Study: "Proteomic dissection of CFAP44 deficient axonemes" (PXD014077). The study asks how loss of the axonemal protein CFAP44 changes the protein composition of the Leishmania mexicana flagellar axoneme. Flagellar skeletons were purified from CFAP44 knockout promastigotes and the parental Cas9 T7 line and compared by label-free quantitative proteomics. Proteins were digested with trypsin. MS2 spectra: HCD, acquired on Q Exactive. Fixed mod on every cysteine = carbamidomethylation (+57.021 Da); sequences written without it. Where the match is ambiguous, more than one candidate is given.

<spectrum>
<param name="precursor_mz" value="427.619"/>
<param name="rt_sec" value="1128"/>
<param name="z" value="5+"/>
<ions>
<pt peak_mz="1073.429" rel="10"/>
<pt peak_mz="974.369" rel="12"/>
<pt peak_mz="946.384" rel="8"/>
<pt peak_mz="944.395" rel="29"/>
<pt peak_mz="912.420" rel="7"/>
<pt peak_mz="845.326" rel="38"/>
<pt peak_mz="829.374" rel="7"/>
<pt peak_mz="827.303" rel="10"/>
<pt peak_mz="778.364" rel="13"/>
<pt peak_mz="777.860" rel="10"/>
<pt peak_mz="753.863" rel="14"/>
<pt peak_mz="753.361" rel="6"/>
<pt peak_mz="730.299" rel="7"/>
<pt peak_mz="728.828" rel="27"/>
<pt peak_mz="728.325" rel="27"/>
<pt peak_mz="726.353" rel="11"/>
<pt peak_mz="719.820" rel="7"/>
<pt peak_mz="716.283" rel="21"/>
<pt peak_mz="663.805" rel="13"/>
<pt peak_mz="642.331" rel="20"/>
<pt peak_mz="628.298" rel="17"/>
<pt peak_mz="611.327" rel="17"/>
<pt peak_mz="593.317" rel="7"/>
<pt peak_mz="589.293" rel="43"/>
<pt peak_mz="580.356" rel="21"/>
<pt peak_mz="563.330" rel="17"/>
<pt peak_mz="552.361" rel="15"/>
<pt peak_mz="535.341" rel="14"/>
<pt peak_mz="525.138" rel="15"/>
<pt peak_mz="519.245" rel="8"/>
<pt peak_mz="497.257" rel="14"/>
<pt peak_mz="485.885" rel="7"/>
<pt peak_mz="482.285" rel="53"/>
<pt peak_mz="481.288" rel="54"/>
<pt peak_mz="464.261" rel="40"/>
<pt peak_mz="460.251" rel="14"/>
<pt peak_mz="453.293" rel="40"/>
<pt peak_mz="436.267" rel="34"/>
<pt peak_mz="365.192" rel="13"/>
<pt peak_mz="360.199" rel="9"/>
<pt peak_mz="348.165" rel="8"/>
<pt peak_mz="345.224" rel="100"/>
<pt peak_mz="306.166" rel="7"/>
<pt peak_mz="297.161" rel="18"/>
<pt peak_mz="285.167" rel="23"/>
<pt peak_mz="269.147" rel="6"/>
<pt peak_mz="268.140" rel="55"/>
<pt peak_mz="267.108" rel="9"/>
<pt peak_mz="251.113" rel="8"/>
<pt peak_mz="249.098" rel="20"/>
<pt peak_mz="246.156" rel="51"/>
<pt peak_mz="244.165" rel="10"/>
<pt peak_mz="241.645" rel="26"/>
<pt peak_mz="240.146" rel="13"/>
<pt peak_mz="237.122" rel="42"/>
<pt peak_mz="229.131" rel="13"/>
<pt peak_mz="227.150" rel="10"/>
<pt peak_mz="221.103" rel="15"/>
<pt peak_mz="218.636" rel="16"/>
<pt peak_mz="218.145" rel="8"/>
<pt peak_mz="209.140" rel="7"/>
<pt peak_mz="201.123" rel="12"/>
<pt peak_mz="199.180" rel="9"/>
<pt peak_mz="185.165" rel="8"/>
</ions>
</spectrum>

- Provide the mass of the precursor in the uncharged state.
  2133.059 Da. Working: subtract the proton mass 1.00728 from the m/z, then multiply by 5.

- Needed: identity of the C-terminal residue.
  R = arginine.

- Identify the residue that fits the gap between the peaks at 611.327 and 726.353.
  They sit 115.026 apart, and that matches aspartate (D) (residue mass 115.027).

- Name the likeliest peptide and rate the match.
  QRPVVVEEREGEDEHVAR - 99%

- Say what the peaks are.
  * 229.131 = y2-NH3+
* 241.645 = y4++
* 246.156 = y2+
* 249.098 = int. EH-H2O
* 267.108 = int. EH
* 268.140 = b2-NH3+
* 285.167 = b2+
* 297.161 = y5-H2O++
* 306.166 = y5++
* 345.224 = y3+
* 365.192 = b3-NH3+
* 453.293 = a4+
* 460.251 = b8-H2O++
* 464.261 = b4-NH3+
* 481.288 = b4+
* 482.285 = y4+
* 485.885 = y12+++
* 552.361 = a5+
* 563.330 = b5-NH3+
* 580.356 = b5+
* 593.317 = y5-H2O+
* 611.327 = y5+
* 663.805 = y11++
* 726.353 = y6+
* 728.325 = y12++
* 728.828 = y12++ M+1
* 753.863 = b13-NH3++
* 777.860 = y13++
* 778.364 = y13++ M+1
* 912.420 = y8+

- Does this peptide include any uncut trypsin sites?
  1 (after R9).

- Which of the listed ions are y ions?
  y2, y3, y4, y5, y6, y8, y11, y12 and y13.

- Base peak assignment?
  Identity of m/z 345.224: y3+ - the last 3 residues (VAR), charge 1+.